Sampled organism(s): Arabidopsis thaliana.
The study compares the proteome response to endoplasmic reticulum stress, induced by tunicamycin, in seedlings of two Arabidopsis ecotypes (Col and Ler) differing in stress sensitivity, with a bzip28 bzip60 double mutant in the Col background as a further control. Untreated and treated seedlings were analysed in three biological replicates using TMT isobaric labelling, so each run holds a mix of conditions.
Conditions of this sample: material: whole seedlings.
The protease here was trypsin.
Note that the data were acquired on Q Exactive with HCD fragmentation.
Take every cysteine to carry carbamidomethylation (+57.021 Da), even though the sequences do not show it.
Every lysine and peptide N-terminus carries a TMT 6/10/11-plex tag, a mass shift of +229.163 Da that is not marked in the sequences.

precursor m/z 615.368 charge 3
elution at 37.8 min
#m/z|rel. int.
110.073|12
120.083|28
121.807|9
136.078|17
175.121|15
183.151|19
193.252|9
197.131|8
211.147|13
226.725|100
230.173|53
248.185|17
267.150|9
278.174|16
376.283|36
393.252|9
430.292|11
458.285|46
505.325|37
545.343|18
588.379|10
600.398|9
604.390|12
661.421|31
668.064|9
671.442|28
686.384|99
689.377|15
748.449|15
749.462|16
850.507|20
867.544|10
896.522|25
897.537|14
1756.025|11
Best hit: DIPMPLVTSGVEK, probability 99%
Modified residues: only the fixed ones
Molecular formula: C77[13C]8H144N16[15N]2O24S
Monoisotopic mass: 1843.0531 Da
Explained intensity: 47%
Observed mass: 1843.082 Da
Residues the ladder does not order: D1-I2, P3-M4, P5-L6, V7-T8
Annotated peaks: 230.173 (whole tag) | 376.283 (y1) | 430.292 (a2) | 458.285 (b2) | 505.325 (y2) | 604.390 (y3) | 661.421 (y4) | 686.384 (b4) | 748.449 (y5) | 896.522 (b6) | 897.537 (b6 isotope)